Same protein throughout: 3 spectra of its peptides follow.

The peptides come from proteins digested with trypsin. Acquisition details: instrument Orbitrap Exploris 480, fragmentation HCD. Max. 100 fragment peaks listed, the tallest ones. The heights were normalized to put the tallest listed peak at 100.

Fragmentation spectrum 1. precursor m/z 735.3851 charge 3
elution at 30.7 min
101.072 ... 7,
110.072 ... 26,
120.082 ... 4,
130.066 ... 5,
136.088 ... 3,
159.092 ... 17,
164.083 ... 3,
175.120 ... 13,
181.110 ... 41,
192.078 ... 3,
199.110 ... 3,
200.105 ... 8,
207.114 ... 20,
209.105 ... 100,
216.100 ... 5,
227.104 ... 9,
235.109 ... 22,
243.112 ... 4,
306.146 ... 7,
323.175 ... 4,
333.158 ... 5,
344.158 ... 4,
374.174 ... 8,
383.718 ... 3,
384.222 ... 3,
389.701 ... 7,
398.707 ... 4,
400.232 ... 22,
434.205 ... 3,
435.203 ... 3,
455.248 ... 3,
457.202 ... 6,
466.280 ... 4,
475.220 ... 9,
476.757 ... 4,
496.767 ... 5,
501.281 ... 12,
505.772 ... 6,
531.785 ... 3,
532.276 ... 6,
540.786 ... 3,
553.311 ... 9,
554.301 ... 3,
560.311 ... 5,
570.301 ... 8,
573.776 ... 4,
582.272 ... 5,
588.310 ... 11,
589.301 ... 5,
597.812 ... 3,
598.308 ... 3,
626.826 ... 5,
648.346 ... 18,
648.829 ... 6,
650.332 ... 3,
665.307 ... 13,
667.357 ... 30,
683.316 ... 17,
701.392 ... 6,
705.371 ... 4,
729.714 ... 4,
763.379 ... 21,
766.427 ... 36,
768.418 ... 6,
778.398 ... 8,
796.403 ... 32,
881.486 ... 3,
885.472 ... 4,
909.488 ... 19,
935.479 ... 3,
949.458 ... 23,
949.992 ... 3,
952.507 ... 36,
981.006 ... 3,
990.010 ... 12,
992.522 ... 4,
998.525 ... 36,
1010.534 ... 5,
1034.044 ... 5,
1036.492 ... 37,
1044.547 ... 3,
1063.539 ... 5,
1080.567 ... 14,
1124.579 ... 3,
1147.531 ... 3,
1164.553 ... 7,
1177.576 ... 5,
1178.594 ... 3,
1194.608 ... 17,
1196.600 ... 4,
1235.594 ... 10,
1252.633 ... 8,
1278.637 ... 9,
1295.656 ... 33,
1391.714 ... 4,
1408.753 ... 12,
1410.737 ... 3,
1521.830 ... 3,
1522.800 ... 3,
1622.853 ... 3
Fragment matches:
175.120 y1 +R
466.280 y3 +YK
553.311 y4 +S
667.357 y5 +N
766.427 y6 +V
383.718 y6 2+
952.507 y7 +W
476.757 y7 2+
1080.567 y8 +Q
540.786 y8 2+
1194.608 y9 +N
597.812 y9 2+
1295.656 y10 +T
1408.753 y11 +I
1521.830 y12 +L
885.472 y14 2+ +FT
949.992 y15 2+ +E
998.525 y16 2+ +P
1034.044 y17 2+ +A
209.105 b2 +HA
435.203 b4 +PE
582.272 b5 +F
683.316 b6 +T
796.403 b7 +L
398.707 b7 2+
909.488 b8 +I
455.248 b8 2+
1010.534 b9 +T
505.772 b9 2+
1124.579 b10 +N
1252.633 b11 +Q
626.826 b11 2+
650.332 y5-NH3
935.479 y7-NH3
1063.539 y8-NH3
531.785 y8-H2O 2+
532.276 y8-NH3 2+
1177.576 y9-NH3
589.301 y9-NH3 2+
1278.637 y10-NH3
1391.714 y11-NH3
990.010 y16-NH3 2+
665.307 b6-H2O
333.158 b6-H2O 2+
778.398 b7-H2O
389.701 b7-H2O 2+
992.522 b9-H2O
496.767 b9-H2O 2+
181.110 a2
729.714 precursor-NH3 3+
199.110 internal-PE-CO
216.100 internal-TN
227.104 internal-PE
243.112 internal-NQ
344.158 internal-TNQ
374.174 internal-PEF
475.220 internal-PEFT
588.310 internal-PEFTL
701.392 internal-PEFTLI
101.072 imm Q
110.072 imm H
120.082 imm F
159.092 imm W
598.308 y9 2+ M+1
Matches:
1) HAPEFTLITNQWVNSYKR - very high, 99%
Probably co-isolated: SFAQSWDFTPGAR [z=2] - b2 235.109, b3 306.146, y4 400.232, b4 434.205, y5 501.281, y7 763.379, y8 949.458, y9 1036.492, y10 1164.553, y11 1235.594

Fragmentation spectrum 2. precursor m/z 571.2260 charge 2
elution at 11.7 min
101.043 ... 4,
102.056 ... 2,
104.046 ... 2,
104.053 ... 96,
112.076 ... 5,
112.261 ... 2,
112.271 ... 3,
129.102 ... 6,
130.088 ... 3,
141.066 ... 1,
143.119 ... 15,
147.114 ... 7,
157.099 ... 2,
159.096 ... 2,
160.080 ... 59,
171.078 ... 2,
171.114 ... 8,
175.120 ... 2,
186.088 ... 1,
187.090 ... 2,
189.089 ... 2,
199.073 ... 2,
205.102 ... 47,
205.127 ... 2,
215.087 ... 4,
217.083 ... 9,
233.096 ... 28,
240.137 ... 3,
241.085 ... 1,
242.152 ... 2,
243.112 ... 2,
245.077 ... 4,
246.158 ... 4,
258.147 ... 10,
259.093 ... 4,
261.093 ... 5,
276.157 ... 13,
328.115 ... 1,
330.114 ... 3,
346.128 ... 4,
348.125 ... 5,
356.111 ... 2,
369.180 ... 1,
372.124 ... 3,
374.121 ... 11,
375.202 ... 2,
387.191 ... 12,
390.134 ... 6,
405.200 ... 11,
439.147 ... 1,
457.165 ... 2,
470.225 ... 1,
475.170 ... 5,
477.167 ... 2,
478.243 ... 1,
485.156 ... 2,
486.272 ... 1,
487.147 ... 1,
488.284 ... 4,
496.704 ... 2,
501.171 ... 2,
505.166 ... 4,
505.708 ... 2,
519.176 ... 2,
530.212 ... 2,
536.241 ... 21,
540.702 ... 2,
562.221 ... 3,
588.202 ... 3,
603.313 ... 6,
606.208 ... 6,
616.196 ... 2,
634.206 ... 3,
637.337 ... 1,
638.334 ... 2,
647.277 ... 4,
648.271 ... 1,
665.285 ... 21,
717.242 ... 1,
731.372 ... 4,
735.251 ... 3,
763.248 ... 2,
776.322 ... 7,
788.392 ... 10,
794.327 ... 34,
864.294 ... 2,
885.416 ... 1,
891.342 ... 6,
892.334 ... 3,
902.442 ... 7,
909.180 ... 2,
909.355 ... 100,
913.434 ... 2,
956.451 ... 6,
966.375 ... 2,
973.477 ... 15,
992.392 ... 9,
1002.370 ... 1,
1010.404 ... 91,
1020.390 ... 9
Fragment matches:
147.114 y1 +K
276.157 y2 +E
405.200 y3 +E
536.241 y4 +M
665.285 y5 +E
794.327 y6 +E
909.355 y7 +D
1010.404 y8 +T
505.708 y8 2+
233.096 b2 +MT
348.125 b3 +D
477.167 b4 +E
606.208 b5 +E
129.102 y1-H2O
130.088 y1-NH3
258.147 y2-H2O
387.191 y3-H2O
647.277 y5-H2O
776.322 y6-H2O
891.342 y7-H2O
892.334 y7-NH3
992.392 y8-H2O
496.704 y8-H2O 2+
215.087 b2-H2O
330.114 b3-H2O
588.202 b5-H2O
205.102 a2
562.221 precursor-H2O 2+
189.089 internal-TD-CO
199.073 internal-TD-H2O
217.083 internal-TD
241.085 internal-EE-H2O
245.077 internal-DE
259.093 internal-EE
261.093 internal-EM
328.115 internal-TDE-H2O
346.128 internal-TDE
356.111 internal-DEE-H2O
372.124 internal-EEM-H2O
374.121 internal-DEE
390.134 internal-EEM
475.170 internal-TDEE
505.166 internal-DEEM
519.176 internal-EEME
102.056 imm E
104.053 imm M
Matches:
1) MTDEEMEEK - very high, 99%

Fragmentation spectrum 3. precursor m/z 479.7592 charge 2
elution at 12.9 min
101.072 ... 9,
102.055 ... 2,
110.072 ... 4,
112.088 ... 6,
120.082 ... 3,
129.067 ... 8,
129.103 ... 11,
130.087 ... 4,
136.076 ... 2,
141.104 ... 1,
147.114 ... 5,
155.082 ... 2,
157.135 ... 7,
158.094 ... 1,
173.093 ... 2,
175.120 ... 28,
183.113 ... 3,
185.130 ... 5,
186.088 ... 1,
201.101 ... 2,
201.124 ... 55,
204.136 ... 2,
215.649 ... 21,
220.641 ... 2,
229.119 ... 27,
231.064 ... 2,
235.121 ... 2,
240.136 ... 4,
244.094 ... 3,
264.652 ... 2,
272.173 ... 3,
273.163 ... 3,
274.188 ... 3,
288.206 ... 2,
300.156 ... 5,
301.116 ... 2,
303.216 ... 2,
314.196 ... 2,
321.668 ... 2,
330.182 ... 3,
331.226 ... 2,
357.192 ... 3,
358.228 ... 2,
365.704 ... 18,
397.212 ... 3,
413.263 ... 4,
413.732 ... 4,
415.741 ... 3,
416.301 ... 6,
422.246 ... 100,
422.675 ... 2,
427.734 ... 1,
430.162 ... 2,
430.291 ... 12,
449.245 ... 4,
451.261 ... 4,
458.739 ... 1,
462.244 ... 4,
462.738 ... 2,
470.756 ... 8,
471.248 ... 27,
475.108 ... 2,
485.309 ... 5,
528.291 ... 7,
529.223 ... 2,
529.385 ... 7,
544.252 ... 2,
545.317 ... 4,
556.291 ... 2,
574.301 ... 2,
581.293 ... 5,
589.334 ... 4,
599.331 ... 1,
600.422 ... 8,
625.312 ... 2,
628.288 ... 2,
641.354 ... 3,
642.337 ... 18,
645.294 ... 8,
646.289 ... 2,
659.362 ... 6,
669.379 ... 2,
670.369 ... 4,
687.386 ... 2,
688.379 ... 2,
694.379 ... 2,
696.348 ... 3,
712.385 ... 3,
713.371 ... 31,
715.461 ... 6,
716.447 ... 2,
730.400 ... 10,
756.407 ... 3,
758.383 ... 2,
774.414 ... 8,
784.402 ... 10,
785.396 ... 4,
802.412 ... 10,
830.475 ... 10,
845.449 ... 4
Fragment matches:
175.120 y1 +R
331.226 y2 +R
430.291 y3 +V
545.317 y4 +D
273.163 y4 2+
659.362 y5 +N
330.182 y5 2+
730.400 y6 +A
365.704 y6 2+
422.246 y7 2+ +L
229.119 b2 +DL
300.156 b3 +A
529.223 b5 +ND
784.402 b7 +VR
158.094 y1-NH3
314.196 y2-NH3
413.263 y3-NH3
528.291 y4-NH3
264.652 y4-NH3 2+
641.354 y5-H2O
642.337 y5-NH3
321.668 y5-NH3 2+
712.385 y6-H2O
713.371 y6-NH3
357.192 y6-NH3 2+
413.732 y7-NH3 2+
201.124 a2
756.407 a7
470.756 precursor-H2O 2+
471.248 precursor-NH3 2+
157.135 internal-LA-CO
185.130 internal-LA
112.088 imm R-NH3
Matches:
1) DLANDVRR - very high, 99%
Probably co-isolated: NADELLRK [z=2] - y1 147.114, b2 186.088, b3 301.116, y2 303.216, y3 416.301, b4 430.162, y4 529.385

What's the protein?
Glutamine synthetase (C3Y92_17390, A0A4P6HRP6, Solidesulfovibrio carbinolicus).

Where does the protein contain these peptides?
DLANDVRR (161-168), HAPEFTLITNQWVNSYKR (279-296), MTDEEMEEK (376-384).

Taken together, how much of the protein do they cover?
8%, that is 35 of 445 residues.